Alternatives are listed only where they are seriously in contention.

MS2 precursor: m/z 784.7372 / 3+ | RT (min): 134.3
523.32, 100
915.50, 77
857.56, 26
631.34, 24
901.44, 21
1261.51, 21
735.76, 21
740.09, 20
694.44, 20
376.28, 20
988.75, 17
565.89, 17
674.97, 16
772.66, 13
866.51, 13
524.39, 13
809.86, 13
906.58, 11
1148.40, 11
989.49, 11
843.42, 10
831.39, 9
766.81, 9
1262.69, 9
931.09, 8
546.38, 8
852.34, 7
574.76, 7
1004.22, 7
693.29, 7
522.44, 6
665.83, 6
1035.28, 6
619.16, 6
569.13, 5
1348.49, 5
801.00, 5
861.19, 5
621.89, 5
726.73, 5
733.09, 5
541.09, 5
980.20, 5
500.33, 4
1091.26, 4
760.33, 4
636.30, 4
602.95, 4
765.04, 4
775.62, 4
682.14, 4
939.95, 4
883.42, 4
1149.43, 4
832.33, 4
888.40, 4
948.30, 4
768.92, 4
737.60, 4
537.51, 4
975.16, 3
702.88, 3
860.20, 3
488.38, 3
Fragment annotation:
376.28 → y1+
523.32 → y2+
636.30 → y3+
693.29 → y4+
546.38 → y8++
602.95 → y9++
702.88 → y11++
619.16 → b3+
948.30 → b6+
1035.28 → b7+
1148.40 → b8+
574.76 → b8++
1261.51 → b9+
631.34 → b9++
1348.49 → b10+
674.97 → b10++
915.50 → b15++
565.89 → b8-H2O++
809.86 → b14-H3PO4++
866.51 → b15-H3PO4++
694.44 → b11-H2O++ or y11-NH3++
843.42 → b5-H2O+ or y5-NH3+
906.58 → y7-H3PO4+ or b15-H2O++
988.75 → y16++ or b16++
524.39 → y2+ isotope
1149.43 → b8+ isotope
1262.69 → b9+ isotope
Candidate: (tmt)-M(ox)LENQSSLLSGSS(ph)GIFK(tmt)
Confidence: weak
Other contenders: (tmt)-M(ox)LENQSSLLSGS(ph)SGIFK(tmt) (very weak); (tmt)-M(ox)LENQSSLLS(ph)GSSGIFK(tmt) (very weak)
The peaks do not settle the modification site.
Protein match: Monocarboxylate transporter 10 (Slc16a10, Q3U9N9) | Position in protein: 489-505 | Neutral mass: 2351.190 Da

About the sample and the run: The biological material was derived from Mus musculus. Sample conditions: strain: Collaborative Cross strains (mixed in multiplex); material: liver; treatment: fasted 6 hours; extract: Fe-NTA phosphopeptide enrichment; multiplexed samples: male and female mice of 58 Collaborative Cross strains plus pooled reference. The digesting enzyme was trypsin. Fragmentation technique: CID. Expect fragment mass errors of up to 0.5 m/z.